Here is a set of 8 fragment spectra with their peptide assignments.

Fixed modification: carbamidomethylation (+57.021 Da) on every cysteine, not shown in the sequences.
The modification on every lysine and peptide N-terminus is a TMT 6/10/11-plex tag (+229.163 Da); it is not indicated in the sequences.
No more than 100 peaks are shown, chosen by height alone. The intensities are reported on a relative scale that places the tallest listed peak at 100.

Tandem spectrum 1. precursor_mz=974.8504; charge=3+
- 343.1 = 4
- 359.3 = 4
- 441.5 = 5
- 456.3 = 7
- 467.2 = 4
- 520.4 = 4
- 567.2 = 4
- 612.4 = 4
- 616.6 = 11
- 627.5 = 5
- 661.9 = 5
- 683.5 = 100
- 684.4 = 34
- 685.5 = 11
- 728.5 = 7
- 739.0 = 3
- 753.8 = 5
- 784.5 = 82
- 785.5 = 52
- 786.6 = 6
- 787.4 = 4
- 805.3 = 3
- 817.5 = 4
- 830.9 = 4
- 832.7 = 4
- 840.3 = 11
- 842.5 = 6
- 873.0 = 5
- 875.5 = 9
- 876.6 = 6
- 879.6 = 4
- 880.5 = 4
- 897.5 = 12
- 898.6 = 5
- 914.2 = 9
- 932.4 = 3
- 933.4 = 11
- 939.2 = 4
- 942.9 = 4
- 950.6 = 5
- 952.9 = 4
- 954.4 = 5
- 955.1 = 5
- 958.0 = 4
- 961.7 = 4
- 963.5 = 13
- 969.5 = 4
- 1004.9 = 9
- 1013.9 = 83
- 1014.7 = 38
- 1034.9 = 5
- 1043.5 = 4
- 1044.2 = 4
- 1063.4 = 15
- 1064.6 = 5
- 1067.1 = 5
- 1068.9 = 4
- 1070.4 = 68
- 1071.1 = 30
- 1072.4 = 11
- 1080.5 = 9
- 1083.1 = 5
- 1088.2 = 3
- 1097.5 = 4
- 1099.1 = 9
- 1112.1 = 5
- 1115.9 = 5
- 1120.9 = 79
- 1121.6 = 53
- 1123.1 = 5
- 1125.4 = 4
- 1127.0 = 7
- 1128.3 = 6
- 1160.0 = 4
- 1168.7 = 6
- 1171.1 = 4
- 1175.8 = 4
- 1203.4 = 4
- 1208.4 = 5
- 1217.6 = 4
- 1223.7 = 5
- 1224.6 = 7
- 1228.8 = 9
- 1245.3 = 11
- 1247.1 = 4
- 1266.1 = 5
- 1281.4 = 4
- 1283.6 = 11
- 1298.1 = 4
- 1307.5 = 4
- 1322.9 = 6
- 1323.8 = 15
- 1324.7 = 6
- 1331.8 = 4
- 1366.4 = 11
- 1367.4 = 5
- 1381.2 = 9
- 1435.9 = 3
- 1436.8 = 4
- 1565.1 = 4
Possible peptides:
1. ILGNTFGMCVLQDFEALTPNLLAR 0.99
Backbone bonds with an ion: 10 of 23
Ions assigned:
359.3,y3
456.3,b2
627.5,b4
683.5,y6
684.4,y6 13C
728.5,b5
784.5,y7
785.5,y7 13C
840.3,b13++
875.5,b6
876.6,b6 13C
897.5,y8
898.6,y8 13C
950.6,y9-H2O
1013.9,b16++
1070.4,b17++
1080.5,y10-NH3
1120.9,b18++
1223.7,b9

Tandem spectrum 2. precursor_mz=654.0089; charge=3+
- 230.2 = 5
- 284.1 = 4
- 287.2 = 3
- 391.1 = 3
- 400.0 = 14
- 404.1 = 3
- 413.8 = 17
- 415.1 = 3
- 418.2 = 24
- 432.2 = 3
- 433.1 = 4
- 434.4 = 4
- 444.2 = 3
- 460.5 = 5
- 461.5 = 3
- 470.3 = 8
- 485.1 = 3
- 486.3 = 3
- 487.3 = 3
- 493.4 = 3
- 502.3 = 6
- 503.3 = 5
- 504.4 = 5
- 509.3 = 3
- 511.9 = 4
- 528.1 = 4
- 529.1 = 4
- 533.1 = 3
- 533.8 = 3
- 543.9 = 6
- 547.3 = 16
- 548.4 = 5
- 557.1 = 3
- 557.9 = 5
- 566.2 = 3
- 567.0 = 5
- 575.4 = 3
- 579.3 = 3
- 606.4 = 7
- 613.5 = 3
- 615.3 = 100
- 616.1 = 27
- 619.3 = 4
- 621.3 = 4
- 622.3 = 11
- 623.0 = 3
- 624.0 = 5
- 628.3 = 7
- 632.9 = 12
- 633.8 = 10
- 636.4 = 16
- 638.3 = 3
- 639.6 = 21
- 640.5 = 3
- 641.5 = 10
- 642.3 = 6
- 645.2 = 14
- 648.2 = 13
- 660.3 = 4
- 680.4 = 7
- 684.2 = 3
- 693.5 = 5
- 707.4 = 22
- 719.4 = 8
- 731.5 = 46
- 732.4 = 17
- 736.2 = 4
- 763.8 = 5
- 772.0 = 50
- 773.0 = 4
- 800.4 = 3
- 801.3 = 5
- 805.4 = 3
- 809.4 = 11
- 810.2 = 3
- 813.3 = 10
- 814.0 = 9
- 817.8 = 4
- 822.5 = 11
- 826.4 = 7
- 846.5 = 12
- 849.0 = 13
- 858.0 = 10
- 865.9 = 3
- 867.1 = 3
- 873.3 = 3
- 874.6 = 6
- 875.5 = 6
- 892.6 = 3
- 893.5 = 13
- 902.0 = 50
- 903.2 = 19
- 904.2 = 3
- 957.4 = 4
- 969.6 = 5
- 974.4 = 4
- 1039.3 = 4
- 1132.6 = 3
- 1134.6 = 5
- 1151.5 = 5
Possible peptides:
1. TRPLECQDALETAAR 0.99
Backbone bonds with an ion: 9 of 14
Ions assigned:
413.8,b5++
418.2,y4
547.3,y5
548.4,y5 13C
615.3,b8++
648.2,precursor-H2O+++
660.3,y6
707.4,b10++
731.5,y7
732.4,y7 13C
772.0,b11++
809.4,b5-NH3
822.5,b12++
826.4,b5
846.5,y8
849.0,b13-H2O++
858.0,b13++
893.5,b14++
1134.6,y10

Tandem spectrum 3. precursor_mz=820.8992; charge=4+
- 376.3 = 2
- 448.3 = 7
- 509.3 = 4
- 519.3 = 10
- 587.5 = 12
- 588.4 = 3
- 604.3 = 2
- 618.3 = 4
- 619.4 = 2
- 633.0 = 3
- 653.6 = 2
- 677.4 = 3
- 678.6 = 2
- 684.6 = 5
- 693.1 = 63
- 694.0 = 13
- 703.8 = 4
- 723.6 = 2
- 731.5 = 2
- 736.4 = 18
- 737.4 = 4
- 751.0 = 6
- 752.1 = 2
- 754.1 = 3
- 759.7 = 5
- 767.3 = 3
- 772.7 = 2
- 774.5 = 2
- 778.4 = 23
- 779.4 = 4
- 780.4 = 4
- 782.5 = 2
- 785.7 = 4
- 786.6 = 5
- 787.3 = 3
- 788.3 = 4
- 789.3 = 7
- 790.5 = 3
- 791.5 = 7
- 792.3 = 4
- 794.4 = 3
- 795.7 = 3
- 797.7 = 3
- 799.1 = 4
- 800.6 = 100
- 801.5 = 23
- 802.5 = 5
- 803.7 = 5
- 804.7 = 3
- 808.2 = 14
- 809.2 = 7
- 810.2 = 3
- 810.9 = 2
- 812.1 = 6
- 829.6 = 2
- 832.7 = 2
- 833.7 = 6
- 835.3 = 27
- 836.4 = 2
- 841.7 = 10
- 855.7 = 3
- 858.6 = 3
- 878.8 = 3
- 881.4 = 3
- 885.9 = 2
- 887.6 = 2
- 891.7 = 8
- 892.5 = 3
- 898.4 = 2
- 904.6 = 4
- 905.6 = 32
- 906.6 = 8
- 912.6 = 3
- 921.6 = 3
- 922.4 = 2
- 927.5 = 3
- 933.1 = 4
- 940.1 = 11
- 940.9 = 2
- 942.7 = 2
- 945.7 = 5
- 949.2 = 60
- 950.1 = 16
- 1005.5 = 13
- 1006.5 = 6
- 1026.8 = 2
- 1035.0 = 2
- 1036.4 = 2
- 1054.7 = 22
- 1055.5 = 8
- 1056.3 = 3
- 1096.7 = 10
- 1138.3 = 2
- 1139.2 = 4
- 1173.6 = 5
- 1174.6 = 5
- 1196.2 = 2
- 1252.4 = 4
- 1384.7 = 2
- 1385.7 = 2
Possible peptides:
1. SPGHILCCECGVPISPNPANICVACLR 0.90
Backbone bonds with an ion: 9 of 26
Ions assigned:
448.3,y3
519.3,y4
587.5,y10++
618.3,y5
619.4,y5 13C
693.1,y12++
736.4,y13++
778.4,y6
779.4,y6 13C
800.6,b12++
841.7,y15++
905.6,b14++
940.1,b15-H2O++
949.2,b15++
1005.5,y8
1006.5,y8 13C
1054.7,b17++
1173.6,y10
1384.7,y12
1385.7,y12 13C

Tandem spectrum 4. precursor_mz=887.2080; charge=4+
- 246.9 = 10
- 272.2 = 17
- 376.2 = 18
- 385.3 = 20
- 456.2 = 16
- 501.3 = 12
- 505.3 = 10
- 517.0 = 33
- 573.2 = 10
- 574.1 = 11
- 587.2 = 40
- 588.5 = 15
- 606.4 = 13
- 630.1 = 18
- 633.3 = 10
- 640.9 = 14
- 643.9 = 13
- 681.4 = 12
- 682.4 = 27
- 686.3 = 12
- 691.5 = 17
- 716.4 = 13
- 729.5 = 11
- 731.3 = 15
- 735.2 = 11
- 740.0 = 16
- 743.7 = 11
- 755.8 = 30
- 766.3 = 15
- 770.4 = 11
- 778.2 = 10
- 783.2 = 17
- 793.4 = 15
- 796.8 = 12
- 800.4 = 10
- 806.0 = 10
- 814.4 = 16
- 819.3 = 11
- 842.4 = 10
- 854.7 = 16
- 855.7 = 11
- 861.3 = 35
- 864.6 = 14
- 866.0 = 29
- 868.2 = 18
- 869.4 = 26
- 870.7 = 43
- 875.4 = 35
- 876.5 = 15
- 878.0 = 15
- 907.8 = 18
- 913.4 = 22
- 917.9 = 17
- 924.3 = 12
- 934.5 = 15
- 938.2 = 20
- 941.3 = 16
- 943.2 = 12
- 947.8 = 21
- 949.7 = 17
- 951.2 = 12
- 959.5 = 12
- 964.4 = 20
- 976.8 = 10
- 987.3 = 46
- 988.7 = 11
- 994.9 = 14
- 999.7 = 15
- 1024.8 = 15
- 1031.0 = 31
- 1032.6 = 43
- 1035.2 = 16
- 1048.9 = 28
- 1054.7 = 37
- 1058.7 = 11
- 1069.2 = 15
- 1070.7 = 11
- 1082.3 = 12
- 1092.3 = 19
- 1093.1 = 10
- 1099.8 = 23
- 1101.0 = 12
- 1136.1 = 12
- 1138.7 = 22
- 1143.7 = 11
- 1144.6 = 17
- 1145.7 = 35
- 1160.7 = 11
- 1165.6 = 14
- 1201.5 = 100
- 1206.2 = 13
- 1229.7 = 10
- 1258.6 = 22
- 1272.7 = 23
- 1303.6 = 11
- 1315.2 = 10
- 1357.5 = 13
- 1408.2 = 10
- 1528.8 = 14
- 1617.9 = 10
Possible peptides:
1. LCEVTEAIGDCENLSELILTENLLMALPR 0.90
Backbone bonds with an ion: 10 of 28
Ions assigned:
272.2,y2
385.3,y3
456.2,y4
517.0,b7++
587.2,y5
731.3,b4
814.4,b5-H2O
1032.6,b7
1035.2,y18++
1082.3,b17++
1138.7,b18++
1145.7,b8
1201.5,y21++
1408.2,y25++

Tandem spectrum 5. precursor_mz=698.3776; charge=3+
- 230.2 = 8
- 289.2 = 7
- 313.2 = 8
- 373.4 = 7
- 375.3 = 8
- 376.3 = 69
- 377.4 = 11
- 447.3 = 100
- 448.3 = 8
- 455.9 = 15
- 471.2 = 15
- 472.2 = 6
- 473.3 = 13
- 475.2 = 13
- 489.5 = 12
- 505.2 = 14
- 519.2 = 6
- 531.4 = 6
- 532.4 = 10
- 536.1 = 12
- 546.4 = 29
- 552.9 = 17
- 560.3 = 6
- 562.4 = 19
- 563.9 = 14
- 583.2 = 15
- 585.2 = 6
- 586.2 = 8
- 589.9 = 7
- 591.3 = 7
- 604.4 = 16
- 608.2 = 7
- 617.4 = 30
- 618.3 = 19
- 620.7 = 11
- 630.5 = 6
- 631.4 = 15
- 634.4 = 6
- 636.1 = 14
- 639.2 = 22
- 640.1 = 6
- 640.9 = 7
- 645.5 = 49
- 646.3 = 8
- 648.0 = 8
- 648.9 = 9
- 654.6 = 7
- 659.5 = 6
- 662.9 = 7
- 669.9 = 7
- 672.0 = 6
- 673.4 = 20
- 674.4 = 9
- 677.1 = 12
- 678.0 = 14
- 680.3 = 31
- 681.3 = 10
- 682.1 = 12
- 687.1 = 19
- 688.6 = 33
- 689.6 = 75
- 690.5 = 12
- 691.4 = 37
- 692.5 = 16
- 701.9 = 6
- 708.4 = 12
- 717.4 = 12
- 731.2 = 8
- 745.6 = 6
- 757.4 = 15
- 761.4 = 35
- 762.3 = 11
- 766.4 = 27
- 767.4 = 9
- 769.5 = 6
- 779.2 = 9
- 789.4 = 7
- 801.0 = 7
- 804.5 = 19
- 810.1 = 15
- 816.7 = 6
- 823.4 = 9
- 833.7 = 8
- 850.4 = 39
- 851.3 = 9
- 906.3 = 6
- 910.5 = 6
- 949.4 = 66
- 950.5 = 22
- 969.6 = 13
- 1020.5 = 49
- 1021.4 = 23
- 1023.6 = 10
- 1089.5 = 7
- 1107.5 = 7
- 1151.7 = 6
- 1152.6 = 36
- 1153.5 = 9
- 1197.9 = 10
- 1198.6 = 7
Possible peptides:
1. TAYEESLEHLESVK 0.99
Backbone bonds with an ion: 9 of 13
Ions assigned:
376.3,y1
377.4,y1 13C
475.2,y2
536.1,y7++
562.4,y3
636.1,y9++
645.5,b9++
673.4,y4-H2O
674.4,y4-H2O 13C
691.4,y4
692.5,y4 13C
701.9,b10++
757.4,b11-H2O++
766.4,b11++
804.5,y5
810.1,b12++
823.4,b5
850.4,b13-H2O++
910.5,b6
1023.6,b7
1152.6,b8
1153.5,b8 13C

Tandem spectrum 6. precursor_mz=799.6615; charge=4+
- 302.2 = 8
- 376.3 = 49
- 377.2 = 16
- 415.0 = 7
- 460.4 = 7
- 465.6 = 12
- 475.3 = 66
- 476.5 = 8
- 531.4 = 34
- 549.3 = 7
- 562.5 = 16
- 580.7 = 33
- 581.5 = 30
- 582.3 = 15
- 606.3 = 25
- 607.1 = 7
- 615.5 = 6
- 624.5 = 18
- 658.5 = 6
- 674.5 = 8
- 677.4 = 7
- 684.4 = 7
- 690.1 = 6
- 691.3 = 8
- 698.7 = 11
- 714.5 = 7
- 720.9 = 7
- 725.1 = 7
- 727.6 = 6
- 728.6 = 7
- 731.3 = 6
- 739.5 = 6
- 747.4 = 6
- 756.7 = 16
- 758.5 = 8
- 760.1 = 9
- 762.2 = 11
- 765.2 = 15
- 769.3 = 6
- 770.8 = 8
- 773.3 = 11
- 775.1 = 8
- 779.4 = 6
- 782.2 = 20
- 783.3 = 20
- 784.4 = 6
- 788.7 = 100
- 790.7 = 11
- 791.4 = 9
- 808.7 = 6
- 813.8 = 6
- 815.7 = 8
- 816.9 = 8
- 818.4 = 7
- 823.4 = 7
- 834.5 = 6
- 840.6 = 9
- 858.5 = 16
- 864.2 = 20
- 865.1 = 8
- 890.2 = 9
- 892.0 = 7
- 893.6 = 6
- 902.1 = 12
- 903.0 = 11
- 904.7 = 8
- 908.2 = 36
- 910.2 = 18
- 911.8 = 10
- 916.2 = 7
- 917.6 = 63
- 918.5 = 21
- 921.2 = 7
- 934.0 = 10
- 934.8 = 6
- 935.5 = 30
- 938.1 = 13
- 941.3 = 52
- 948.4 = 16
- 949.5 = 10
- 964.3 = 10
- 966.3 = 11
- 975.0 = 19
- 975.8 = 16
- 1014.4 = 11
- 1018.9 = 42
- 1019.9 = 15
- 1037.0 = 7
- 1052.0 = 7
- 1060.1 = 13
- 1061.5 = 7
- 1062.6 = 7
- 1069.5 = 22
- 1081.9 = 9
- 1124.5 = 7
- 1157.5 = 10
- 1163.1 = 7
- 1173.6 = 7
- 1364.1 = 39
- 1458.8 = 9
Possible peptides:
1. NEIQSFLVSDPENTTWADIEAMVK 0.99
Backbone bonds with an ion: 13 of 23
Ions assigned:
376.3,y1
377.2,y1 13C
460.4,y6++
475.3,y2
476.5,y2 13C
531.4,b7++
606.3,y3
624.5,b9++
677.4,y4
714.5,b4
747.4,y11++
783.3,b5-H2O
917.6,y14++
948.4,b6
949.5,b6 13C
975.0,y15++
1018.9,y16++
1061.5,b7
1081.9,b17++
1124.5,y18++

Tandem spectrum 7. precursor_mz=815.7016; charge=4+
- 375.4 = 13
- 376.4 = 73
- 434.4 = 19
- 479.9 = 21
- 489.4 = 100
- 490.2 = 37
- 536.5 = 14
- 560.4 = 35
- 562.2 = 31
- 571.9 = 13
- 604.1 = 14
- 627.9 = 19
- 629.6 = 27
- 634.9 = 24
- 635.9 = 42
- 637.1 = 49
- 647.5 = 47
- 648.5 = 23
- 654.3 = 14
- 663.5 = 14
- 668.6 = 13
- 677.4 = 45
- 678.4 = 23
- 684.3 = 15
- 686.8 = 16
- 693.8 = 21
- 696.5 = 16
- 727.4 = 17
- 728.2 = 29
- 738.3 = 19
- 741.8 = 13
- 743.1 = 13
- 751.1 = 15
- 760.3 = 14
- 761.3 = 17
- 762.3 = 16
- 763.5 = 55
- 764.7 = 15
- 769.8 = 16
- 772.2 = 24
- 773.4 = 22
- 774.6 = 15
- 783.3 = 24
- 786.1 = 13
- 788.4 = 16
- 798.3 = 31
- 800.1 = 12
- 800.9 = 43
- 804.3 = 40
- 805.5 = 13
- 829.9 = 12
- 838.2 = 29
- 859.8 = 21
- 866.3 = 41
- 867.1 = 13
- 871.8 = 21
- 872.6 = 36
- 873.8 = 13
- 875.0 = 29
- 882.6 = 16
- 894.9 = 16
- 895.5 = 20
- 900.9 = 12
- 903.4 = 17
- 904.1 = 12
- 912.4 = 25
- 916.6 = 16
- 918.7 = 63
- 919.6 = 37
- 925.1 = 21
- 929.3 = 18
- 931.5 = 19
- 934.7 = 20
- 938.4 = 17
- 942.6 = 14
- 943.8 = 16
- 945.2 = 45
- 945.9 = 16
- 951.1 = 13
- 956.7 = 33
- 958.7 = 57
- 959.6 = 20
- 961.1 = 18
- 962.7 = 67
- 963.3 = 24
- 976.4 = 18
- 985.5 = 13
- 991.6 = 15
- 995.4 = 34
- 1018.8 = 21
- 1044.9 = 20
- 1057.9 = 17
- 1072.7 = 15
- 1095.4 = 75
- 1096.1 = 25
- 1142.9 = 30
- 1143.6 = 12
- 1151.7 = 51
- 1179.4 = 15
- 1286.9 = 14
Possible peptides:
1. VGLLDCALNSVTADSEINSLPTISALK 0.99
Backbone bonds with an ion: 7 of 26
Ions assigned:
376.4,y1
489.4,y2
490.2,y2 13C
560.4,y3
637.1,y10++ or b10++
647.5,y4
648.5,y4 13C
727.4,b5
763.5,b13-H2O++
945.2,y16++
958.7,y7
959.6,y7 13C
1095.4,y19++ or b19++
1151.7,y20++ or b20++

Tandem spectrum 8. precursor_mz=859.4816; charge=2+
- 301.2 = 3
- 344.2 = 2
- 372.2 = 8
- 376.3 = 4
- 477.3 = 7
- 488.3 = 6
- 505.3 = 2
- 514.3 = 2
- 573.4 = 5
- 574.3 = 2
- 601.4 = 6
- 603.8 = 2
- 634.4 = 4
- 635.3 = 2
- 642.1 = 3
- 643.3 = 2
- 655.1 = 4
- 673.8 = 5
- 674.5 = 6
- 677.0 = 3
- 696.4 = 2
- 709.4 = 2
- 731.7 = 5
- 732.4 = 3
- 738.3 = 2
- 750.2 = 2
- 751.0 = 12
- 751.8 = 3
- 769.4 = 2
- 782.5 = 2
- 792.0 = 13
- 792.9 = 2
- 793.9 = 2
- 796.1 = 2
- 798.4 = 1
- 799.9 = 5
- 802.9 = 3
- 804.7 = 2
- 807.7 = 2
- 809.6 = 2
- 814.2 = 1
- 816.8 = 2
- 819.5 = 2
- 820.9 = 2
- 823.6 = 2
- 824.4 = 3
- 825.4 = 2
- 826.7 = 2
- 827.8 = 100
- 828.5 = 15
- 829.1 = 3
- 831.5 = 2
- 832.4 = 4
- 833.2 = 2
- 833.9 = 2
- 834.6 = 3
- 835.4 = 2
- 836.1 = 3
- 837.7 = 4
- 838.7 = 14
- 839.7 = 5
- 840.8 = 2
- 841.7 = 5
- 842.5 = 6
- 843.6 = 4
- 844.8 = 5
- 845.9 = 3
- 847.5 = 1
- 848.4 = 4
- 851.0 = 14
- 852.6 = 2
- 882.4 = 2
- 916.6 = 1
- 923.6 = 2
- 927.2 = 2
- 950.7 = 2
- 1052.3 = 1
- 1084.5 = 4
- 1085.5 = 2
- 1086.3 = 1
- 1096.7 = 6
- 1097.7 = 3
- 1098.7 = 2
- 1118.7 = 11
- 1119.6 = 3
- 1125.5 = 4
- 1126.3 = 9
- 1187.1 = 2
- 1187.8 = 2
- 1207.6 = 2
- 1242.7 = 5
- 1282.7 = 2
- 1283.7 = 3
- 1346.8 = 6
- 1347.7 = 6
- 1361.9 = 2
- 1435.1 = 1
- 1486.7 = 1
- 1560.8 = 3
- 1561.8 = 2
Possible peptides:
1. AAPPTAGSM[Oxidation]AIEK 0.90
Backbone bonds with an ion: 4 of 12
Ions assigned:
301.2,b1
372.2,b2
376.3,y1
488.3,y2-NH3
601.4,y3-NH3
738.3,b6
1346.8,y11

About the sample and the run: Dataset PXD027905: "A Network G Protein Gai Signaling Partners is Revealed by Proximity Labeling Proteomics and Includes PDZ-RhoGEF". Sample organism: Homo sapiens. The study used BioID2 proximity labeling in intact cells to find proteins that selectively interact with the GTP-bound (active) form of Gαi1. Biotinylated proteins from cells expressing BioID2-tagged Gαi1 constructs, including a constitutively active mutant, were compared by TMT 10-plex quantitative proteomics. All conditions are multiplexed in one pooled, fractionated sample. The digestion used trypsin. Measured on Orbitrap Fusion (CID). Fragment tolerance: 0.5 m/z.